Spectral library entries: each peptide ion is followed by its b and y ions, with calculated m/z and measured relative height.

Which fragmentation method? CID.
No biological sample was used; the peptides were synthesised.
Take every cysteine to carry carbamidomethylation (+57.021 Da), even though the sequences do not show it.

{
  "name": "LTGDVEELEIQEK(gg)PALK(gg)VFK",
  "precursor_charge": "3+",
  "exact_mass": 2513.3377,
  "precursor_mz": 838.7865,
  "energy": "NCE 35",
  "peaks": {"294.181": [1, "y2"], "387.187": [3, "b4"], "393.250": [2, "y3"], "458.784": [6, "y7++"], "486.256": [5, "b5"], "579.853": [6, "y8++"], "615.298": [4, "b6"], "635.388": [9, "y4"], "644.375": [6, "y9++"], "708.404": [5, "y10++"], "744.341": [7, "b7"], "748.472": [3, "y5"], "764.946": [16, "y11++"], "799.899": [7, "b13++"], "819.509": [3, "y6"], "829.467": [11, "y12++"], "857.425": [3, "b8"], "886.009": [5, "y13++"], "916.561": [39, "y7"], "950.531": [20, "y14++"], "986.468": [6, "b9"], "1015.052": [60, "y15++"], "1061.555": [2, "b17++"], "1064.586": [27, "y16++"], "1099.552": [4, "b10"], "1111.089": [1, "b18++"], "1122.099": [8, "y17++"], "1150.610": [100, "y18++"], "1158.699": [4, "y8"], "1184.623": [3, "b19++"], "1201.134": [19, "y19++"], "1227.610": [3, "b11"], "1287.742": [2, "y9"], "1356.653": [2, "b12"], "1415.801": [2, "y10"]}
}

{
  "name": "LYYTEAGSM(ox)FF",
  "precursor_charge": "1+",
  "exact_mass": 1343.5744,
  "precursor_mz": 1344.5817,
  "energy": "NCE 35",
  "peaks": {"460.190": [4, "y3"], "541.266": [3, "b4"], "547.222": [4, "y4"], "604.244": [10, "y5"], "670.308": [9, "b5"], "675.281": [64, "y6"], "741.345": [25, "b6"], "798.367": [17, "b7"], "804.323": [25, "y7"], "885.399": [28, "b8"], "905.371": [30, "y8"], "1032.434": [62, "b9"], "1068.434": [46, "y9"], "1179.503": [100, "b10"]}
}

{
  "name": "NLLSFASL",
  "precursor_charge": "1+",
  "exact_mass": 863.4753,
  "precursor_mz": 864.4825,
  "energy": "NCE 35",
  "peaks": {"341.218": [10, "b3"], "428.250": [8, "b4"], "437.239": [5, "y4"], "524.271": [26, "y5"], "575.319": [12, "b5"], "637.356": [22, "y6"], "646.356": [100, "b6"], "733.388": [57, "b7"], "750.440": [3, "y7"]}
}

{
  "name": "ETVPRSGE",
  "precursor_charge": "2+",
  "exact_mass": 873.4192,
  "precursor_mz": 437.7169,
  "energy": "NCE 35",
  "peaks": {"148.060": [3, "y1"], "205.082": [2, "y2"], "231.098": [2, "b2"], "273.138": [25, "y5++"], "292.114": [5, "y3"], "322.672": [6, "y6++"], "330.166": [4, "b3"], "364.190": [1, "b7++"], "448.215": [10, "y4"], "545.268": [100, "y5"], "644.336": [5, "y6"]}
}